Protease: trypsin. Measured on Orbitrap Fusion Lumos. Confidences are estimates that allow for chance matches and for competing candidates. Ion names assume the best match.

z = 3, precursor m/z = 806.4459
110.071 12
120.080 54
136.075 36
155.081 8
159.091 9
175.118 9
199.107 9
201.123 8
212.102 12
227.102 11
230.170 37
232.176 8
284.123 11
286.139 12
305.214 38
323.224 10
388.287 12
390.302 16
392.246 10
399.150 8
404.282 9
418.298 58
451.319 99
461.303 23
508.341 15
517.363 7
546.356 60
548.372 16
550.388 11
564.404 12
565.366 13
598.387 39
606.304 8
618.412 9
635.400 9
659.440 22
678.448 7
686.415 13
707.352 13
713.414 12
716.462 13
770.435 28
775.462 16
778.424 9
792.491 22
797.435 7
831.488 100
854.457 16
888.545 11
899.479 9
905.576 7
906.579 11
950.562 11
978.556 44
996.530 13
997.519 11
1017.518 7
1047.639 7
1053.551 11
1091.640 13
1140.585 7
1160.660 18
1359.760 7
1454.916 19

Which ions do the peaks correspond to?
  451.319 y1 +K(+304.21)
  598.387 y2 +F
  713.414 y3 +D
  770.435 y4 +G
  899.479 y5 +E
  996.530 y6 +P
  1053.551 y7 +G
  1140.585 y8 +S
  418.298 b1 +(+304.21)-L
  546.356 b2 +Q
  659.440 b3 +I
  716.462 b4 +G
  831.488 b5 +D
  978.556 b6 +F
  1091.640 b7 +I
  1160.660 b8-H2O
  390.302 a1
  950.562 a6
  155.081 int GP
  199.107 int PE-CO
  201.123 int IS
  227.102 int PE
  284.123 int GPE
  286.139 int IGD
  399.150 int PEGD
  120.080 Imm-F
  305.214 whole tag

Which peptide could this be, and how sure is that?
(+304.21)-LQIGDFISVSGPEGDFK(+304.21) 99%

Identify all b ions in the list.
b1, b2, b3, b4, b5, b6 and b7.

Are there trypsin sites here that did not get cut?
It has none.

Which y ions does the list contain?
y1, y2, y3, y4, y5, y6, y7 and y8.